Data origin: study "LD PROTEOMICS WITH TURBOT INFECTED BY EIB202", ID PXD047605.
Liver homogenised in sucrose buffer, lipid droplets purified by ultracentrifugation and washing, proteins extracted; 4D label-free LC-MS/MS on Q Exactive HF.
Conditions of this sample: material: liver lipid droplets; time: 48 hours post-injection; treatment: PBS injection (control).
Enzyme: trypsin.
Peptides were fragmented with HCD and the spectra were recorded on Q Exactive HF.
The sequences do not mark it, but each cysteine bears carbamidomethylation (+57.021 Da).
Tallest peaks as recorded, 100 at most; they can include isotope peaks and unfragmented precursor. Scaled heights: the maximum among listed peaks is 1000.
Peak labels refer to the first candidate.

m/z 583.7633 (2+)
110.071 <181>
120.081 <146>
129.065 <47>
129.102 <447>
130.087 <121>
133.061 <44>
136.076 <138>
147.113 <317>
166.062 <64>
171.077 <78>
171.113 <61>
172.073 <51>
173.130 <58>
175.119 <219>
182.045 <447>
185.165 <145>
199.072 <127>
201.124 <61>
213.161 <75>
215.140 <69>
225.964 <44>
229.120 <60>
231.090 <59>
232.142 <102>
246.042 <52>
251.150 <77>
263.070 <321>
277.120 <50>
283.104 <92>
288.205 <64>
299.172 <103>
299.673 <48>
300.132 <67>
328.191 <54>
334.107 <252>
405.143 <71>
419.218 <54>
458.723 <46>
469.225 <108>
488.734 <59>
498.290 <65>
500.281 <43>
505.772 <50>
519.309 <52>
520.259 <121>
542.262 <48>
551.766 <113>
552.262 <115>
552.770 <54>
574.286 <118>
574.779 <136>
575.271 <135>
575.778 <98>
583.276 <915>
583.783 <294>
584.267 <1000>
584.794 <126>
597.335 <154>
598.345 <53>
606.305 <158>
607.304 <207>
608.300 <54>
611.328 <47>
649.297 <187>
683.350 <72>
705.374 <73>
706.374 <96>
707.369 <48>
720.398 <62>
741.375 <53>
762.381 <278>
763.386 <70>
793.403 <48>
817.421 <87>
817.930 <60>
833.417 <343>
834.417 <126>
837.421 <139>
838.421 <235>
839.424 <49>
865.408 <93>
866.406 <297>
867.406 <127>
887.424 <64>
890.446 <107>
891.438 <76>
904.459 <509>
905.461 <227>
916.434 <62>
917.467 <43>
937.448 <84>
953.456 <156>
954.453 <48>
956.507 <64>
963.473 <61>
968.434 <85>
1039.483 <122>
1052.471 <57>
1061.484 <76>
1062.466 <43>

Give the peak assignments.
147.113: y1 | 520.259: y4 | 649.297: y5 | 762.381: y6 | 833.417: y7 | 904.459: y8 | 263.070: b2 | 334.107: b3 | 405.143: b4 | 129.102: y1-18 | 130.087: y1-17 | 887.424: y8-17 | 199.072: b2-64 | 583.276: b6-64 | 551.766: prec-64^2 | 763.386: y6 isotope | 834.417: y7 isotope | 905.461: y8 isotope

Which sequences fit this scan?
DM(+15.99)AALENQMK - 99%
Likely also present: NGQCVNM(+15.99)IGR (2+, m/z 582.77): 172.073: b2 | 175.119: y1 | 232.142: y2 | 300.132: b3 | 606.305: y5 | 705.374: y6 | 865.408: y7